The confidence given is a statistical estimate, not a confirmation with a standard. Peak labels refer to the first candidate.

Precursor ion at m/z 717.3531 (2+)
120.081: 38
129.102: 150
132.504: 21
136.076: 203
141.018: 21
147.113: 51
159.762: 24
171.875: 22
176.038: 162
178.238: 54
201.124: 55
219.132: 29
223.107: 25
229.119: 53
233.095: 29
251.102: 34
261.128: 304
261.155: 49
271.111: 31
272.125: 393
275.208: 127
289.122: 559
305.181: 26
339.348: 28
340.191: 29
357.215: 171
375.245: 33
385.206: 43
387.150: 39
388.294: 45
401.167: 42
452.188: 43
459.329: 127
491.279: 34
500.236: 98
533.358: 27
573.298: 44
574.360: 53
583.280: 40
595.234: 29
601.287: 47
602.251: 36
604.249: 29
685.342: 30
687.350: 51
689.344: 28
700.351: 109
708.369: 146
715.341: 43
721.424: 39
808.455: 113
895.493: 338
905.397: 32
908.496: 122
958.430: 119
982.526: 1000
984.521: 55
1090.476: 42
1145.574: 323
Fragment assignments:
120.08 → imm. F
129.10 → y1-H2O
136.08 → imm. Y
147.11 → y1
176.04 → b1
223.11 → internal YS-CO
251.10 → internal YS
261.13 → a2
271.11 → b2-H2O
275.21 → y2
289.12 → b2
388.29 → y3
452.19 → b3
459.33 → y4
573.30 → y10++
574.36 → y5
721.42 → y6
808.46 → y7
895.49 → y8
982.53 → y9
1145.57 → y10
Best match: [+27.9949]-M[+15.9949]LYSSSFDALKK
Match confidence: good, 90%
Modifications: formylation on the N-terminus and oxidation on M1 | Formula: C64H100N14O21S | Calculated mass: 1432.6908 Da | Share of listed intensity explained: 63% | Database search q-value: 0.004 | Measured neutral mass: 1432.692 Da | Order not fixed by the main ion series: none

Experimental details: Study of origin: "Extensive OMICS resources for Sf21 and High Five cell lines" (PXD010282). The study covers Spodoptera frugiperda and Trichoplusia ni. The sample: strain: High Five; material: cells; extract: tryptic peptides, high pH reversed-phase prefractionated; method: MaxQuant Andromeda peak list, HCD FTMS. enzyme=trypsin. Peaks come from MaxQuant's processed lists, in which most multiply charged fragments are given as 1+.